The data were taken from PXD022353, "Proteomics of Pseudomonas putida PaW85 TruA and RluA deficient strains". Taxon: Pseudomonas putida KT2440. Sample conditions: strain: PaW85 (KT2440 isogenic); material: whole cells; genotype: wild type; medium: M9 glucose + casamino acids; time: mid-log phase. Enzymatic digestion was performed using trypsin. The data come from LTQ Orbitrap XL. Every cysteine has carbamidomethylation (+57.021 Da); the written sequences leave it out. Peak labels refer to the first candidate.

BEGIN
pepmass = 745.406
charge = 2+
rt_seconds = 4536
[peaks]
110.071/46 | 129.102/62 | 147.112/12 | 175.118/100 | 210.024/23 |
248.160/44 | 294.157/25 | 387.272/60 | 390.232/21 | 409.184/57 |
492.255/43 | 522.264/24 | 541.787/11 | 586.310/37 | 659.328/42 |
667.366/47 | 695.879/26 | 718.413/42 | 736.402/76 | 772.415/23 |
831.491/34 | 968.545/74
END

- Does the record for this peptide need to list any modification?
  No, none to report.

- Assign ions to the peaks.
  110.07  imm H
129.10  a2
147.11  y1
248.16  y2
294.16  b3
390.23  y4
409.18  b4
492.26  b10-18^2
522.26  b5
541.79  b11-18^2
586.31  b12^2
659.33  b6
667.37  y13^2
695.88  y14^2
718.41  y8
736.40  precursor-18^2
772.42  b7
831.49  y9
968.55  y10

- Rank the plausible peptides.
  #1 VGHDLHLAASVAATK, almost certain

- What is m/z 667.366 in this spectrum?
  m/z 667.366 represents y13^2, namely the last 13 residues (HDLHLAASVAATK), charge 2+.

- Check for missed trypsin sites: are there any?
  None.

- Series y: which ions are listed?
  y1, y2, y4, y8, y9, y10, y13 and y14.